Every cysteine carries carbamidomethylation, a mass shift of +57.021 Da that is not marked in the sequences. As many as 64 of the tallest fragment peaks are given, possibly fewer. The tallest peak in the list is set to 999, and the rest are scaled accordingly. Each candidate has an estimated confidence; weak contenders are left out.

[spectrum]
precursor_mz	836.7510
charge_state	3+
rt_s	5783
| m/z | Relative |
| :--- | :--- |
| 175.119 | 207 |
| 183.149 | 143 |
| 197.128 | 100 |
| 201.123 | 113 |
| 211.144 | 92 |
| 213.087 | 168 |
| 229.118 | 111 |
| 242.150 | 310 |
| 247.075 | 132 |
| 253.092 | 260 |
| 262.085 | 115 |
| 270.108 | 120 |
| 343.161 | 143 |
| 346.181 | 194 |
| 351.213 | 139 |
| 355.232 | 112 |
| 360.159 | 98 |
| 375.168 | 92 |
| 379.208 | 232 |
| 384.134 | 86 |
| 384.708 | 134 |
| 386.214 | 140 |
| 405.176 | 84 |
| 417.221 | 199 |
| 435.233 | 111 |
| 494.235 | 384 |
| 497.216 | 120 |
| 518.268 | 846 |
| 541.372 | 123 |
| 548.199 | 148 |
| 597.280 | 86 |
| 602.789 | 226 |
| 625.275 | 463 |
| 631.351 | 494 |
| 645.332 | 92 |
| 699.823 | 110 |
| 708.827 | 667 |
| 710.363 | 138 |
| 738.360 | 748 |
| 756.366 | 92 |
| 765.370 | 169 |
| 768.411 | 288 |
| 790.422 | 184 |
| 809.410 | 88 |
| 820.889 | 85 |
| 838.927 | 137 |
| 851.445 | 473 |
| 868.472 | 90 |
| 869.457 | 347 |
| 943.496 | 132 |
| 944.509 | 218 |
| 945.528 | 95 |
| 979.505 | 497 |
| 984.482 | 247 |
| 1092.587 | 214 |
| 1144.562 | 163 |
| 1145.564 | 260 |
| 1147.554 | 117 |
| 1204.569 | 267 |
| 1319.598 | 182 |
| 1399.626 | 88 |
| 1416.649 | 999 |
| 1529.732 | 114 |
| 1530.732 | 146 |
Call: AAVHDMILQLPDGYDTHITAGGGR, near certain, 99%
PTMs: none
Molecular formula: C108H170N32O35S
Error: +3.4 ppm
Bond coverage: 19 of 23
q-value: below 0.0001
From protein: Type I secretion system ATPase (SPO3728, Q5LM36)
Protein positions: 447-470
Organism: Ruegeria pomeroyi
Observed mass: 2507.231 Da
Peak identities:
* 1416.65 = y14
* 518.27 = y6
* 738.36 = b7
* 708.83 = y14^2
* 979.51 = b9
* 631.35 = y7
* 851.45 = b8
* 625.28 = b6
* 494.24 = b5
* 869.46 = y9
* 242.15 = b3
* 768.41 = y8
* 1204.57 = y12
* 253.09 = HD internal
* 984.48 = y10
* 379.21 = b4
* 602.79 = y12^2
* 1092.59 = b10
* 175.12 = y1
* 417.22 = y5
* 346.18 = y4
* 1319.60 = y13
* 765.37 = y15^2
* 213.09 = PD internal
* 548.20 = PDGYD internal
* 1530.73 = y15 iso1
* 183.15 = LP-28 internal
* 351.21 = a4
* 710.36 = a7
* 384.71 = y8^2
* 247.08 = DM internal
* 270.11 = PDG internal
* 497.22 = HDMI internal
* 1147.55 = y11
* 1529.73 = y15
* 355.23 = ILQ internal
* 435.23 = y9^2
* 699.82 = y14-18^2
* 360.16 = DMI internal
* 211.14 = LP internal
* 756.37 = y15-18^2
* 1399.63 = y14-17
* 597.28 = a6
* 384.13 = HDM internal
* 820.89 = y16-17^2

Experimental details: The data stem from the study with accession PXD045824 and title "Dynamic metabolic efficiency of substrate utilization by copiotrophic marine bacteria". Organisms in this study: Alteromonas macleodii and Ruegeria pomeroyi DSS-3. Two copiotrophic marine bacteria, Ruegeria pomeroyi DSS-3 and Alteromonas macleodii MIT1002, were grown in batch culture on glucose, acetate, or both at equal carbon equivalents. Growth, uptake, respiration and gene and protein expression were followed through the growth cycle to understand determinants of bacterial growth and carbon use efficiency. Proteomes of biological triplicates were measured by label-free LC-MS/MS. Sample details: strain: DSS-3; material: cells; medium: glucose + acetate. The digestion used trypsin. Note that the instrument was Orbitrap Fusion.